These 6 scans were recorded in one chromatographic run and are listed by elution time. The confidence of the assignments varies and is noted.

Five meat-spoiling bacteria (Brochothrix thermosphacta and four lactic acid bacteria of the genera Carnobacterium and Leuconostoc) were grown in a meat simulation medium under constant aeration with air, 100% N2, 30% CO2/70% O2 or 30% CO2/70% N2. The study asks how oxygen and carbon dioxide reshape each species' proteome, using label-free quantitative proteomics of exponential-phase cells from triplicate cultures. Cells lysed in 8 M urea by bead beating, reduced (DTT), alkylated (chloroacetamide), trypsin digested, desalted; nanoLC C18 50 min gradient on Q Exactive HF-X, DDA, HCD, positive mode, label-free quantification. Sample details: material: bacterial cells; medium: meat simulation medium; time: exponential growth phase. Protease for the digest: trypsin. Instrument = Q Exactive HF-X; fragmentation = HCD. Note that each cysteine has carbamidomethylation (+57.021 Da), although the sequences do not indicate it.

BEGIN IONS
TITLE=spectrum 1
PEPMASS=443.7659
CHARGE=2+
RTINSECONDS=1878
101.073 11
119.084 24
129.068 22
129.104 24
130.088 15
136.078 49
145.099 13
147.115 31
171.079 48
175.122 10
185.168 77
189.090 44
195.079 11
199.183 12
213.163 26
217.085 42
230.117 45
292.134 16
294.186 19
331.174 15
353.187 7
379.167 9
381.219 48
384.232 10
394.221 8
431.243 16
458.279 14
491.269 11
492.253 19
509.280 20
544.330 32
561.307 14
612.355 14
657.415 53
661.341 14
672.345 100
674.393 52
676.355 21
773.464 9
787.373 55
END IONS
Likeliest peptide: TQIINAAR
Confidence: fairly confident
Precursor error: +15.8 ppm | Bond coverage: 4 of 7
Fragment annotation: 175.122 [y(1)] | 431.243 [y(4)] | 544.330 [y(5)] | 657.415 [y(6)] | 230.117 [b(2)] | 101.073 [Imm-Q]

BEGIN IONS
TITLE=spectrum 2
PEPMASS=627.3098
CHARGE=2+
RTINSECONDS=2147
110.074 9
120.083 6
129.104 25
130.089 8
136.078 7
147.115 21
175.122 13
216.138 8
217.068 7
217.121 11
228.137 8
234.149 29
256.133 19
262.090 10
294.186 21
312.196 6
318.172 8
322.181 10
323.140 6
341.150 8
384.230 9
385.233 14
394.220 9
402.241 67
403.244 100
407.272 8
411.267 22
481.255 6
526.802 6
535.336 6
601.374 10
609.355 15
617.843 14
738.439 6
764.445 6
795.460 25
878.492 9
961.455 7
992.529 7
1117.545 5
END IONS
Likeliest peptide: M(+15.99)NNNTQQLFK
Confidence: fairly confident
Precursor error: +14.4 ppm | Bond coverage: 7 of 9
Fragment annotation: 147.115 [y(1)] | 294.186 [y(2)] | 407.272 [y(3)] | 535.336 [y(4)] | 764.445 [y(6)] | 878.492 [y(7)] | 992.529 [y(8)] | 262.090 [b(2)] | 129.104 [y(1)-H2O] | 130.089 [y(1)-NH3] | 120.083 [Imm-F]

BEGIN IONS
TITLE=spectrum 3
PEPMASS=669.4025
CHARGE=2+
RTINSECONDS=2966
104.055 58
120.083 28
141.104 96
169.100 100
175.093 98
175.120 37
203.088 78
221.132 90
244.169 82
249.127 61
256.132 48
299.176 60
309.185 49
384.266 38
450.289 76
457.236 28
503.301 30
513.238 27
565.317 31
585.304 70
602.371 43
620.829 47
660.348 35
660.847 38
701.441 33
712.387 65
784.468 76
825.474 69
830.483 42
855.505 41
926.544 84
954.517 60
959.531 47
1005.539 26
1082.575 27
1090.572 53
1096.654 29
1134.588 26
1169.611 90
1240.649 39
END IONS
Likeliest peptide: AGIGIAAPQIAVEK
Confidence: fairly confident
Precursor error: +14.2 ppm | Bond coverage: 5 of 13
Fragment annotation: 784.468 [y(7)] | 855.505 [y(8)] | 926.544 [y(9)] | 1096.654 [y(11)] | 299.176 [b(4)]
Apparently also in the isolation window: TFMEEVVVQTR (2+), giving 175.120 [y(1)] | 249.127 [b(2)] | 503.301 [y(4)] | 602.371 [y(5)] | 701.441 [y(6)] | 830.483 [y(7)] | 959.531 [y(8)] | 1090.572 [y(9)]

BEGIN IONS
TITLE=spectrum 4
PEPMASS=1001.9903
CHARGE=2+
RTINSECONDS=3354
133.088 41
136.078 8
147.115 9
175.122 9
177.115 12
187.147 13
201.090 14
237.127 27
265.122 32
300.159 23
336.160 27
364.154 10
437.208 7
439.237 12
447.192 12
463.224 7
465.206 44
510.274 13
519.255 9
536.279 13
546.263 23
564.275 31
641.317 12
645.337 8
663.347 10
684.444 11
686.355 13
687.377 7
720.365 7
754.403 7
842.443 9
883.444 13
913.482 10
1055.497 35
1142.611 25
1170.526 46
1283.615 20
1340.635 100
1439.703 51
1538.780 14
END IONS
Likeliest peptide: TYAEVVGLDGDEIMATYR
Confidence: confident
Precursor error: +15.3 ppm | Bond coverage: 14 of 17
Fragment annotation: 175.122 [y(1)] | 439.237 [y(3)] | 510.274 [y(4)] | 641.317 [y(5)] | 754.403 [y(6)] | 883.444 [y(7)] | 1055.497 [y(9)] | 1170.526 [y(10)] | 1283.615 [y(11)] | 1340.635 [y(12)] | 1439.703 [y(13)] | 1538.780 [y(14)] | 265.122 [b(2)] | 336.160 [b(3)] | 465.206 [b(4)] | 564.275 [b(5)] | 663.347 [b(6)] | 720.365 [b(7)] | 447.192 [b(4)-H2O] | 546.263 [b(5)-H2O] | 645.337 [b(6)-H2O] | 237.127 [a(2)] | 437.208 [a(4)] | 536.279 [a(5)] | 201.090 [internal-AE] | 300.159 [internal-AEV] | 364.154 [internal-YAE] | 463.224 [internal-YAEV] | 136.078 [Imm-Y]

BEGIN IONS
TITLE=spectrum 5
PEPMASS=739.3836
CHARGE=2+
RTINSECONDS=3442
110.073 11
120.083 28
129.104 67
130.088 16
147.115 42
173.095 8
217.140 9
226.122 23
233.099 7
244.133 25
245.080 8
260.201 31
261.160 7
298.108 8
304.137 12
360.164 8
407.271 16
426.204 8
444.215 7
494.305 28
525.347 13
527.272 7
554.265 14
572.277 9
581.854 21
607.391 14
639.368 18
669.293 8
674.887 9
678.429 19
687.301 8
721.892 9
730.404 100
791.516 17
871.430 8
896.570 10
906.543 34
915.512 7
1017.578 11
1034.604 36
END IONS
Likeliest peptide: MIDLFDAVSPNQK
Confidence: tentative
Fragment annotation: 147.115 [y(1)] | 360.164 [b(3)] | 130.088 [y(1)-NH3] | 217.140 [a(2)] | 120.083 [Imm-F]

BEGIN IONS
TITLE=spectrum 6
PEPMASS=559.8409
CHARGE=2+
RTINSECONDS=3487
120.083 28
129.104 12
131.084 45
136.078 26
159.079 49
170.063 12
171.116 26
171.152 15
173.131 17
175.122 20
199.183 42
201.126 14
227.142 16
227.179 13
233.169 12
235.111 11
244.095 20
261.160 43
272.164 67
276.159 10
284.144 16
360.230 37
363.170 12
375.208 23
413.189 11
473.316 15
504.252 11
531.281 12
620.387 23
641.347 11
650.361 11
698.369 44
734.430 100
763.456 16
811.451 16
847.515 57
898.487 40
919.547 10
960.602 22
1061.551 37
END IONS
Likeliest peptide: SALINFIVGGK
Confidence: confident
Precursor error: +15.8 ppm | Bond coverage: 7 of 10
Fragment annotation: 261.160 [y(3)] | 360.230 [y(4)] | 473.316 [y(5)] | 620.387 [y(6)] | 734.430 [y(7)] | 847.515 [y(8)] | 960.602 [y(9)] | 159.079 [b(2)] | 272.164 [b(3)] | 129.104 [y(1)-H2O] | 131.084 [a(2)] | 199.183 [internal-LI-CO] | 227.179 [internal-LI] | 375.208 [internal-INF] | 120.083 [Imm-F]
Apparently also in the isolation window: IGADFLYSLGTLHDR (3+), giving 171.116 [b(2)] | 175.122 [y(1)] | 504.252 [b(5)] | 641.347 [y(5)] | 698.369 [y(6)] | 811.451 [y(7)] | 898.487 [y(8)] | 1061.551 [y(9)]